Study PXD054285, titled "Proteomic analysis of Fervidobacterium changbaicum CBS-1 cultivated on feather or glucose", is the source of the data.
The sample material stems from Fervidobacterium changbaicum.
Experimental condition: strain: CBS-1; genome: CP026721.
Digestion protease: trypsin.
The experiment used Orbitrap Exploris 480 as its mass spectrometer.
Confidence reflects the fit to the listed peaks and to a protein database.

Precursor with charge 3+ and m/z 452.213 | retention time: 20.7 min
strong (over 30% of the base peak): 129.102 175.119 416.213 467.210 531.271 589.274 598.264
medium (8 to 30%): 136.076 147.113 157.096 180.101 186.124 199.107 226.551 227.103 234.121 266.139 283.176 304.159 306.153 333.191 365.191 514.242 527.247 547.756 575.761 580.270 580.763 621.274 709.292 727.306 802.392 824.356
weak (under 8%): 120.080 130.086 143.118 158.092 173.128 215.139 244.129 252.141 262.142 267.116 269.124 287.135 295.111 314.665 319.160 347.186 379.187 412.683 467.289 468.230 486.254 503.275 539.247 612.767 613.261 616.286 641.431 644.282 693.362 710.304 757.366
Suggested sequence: LM[Oxidation]RNPEMYER - 50% / IM[Oxidation]RNPEMYER - 50%
Precursor neutral mass: 1353.617 Da
Peaks accounted for, assuming the first: 175.119 -> y1, 304.159 -> y2, 598.264 -> y4, 727.306 -> y5, 824.356 -> y6, 412.683 -> y6^2+, 547.756 -> y8^2+, 621.274 -> y9^2+, 531.271 -> b4, 266.139 -> b4^2+, 314.665 -> b5^2+, 757.366 -> b6, 379.187 -> b6^2+, 158.092 -> y1-NH3, 287.135 -> y2-NH3, 709.292 -> y5-H2O, 539.247 -> y8-NH3^2+, 589.274 -> y9-CH4SO^2+, 514.242 -> b4-NH3, 306.153 -> b5-NH3^2+, 693.362 -> b6-CH4SO, 503.275 -> a4, 199.107 -> PE-CO internal, 227.103 -> PE internal, 267.116 -> MY-CO internal, 295.111 -> MY internal, 136.076 -> Y immonium